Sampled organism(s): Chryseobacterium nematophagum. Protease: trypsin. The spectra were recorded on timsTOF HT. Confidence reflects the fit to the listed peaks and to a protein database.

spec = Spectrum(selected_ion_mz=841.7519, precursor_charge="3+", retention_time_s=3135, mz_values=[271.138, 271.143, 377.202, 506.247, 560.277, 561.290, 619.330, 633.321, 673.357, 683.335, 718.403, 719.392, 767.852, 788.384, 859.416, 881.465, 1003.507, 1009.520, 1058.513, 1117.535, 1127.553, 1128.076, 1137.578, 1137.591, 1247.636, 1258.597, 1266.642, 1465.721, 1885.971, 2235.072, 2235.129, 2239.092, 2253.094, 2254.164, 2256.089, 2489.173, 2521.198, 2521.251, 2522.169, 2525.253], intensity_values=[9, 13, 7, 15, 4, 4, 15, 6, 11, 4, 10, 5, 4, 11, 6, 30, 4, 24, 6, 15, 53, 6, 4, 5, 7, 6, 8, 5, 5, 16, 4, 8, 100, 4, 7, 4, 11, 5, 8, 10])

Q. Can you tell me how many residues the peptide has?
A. 22 residues in total.

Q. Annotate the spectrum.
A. y3+ 377.202, y4+ 506.247, y5+ 619.330, y6+ 718.403, y7+ 881.465, y8+ 1009.520, y9+ 1137.578, y10++ 633.321, y12+ 1465.721, y19+ 2253.094, b3+ 271.138, b7+ 683.335, b10+ 1058.513, b12+ 1258.597, y10-H2O+ 1247.636, y19-H2O+ 2235.072, internal PVTDFL 673.357

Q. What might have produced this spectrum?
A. NGVPVTDFLDAEQQQYVIEETK
Match confidence: 99%

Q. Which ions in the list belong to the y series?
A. y3, y4, y5, y6, y7, y8, y9, y10, y12 and y19.

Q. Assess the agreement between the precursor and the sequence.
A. The error is +6.4 ppm, given a calculated m/z of 841.7465.

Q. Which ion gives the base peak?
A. m/z 2253.094 is labelled y19+, which refers to the last 19 residues (PVTDFLDAEQQQYVIEETK), charge 1+.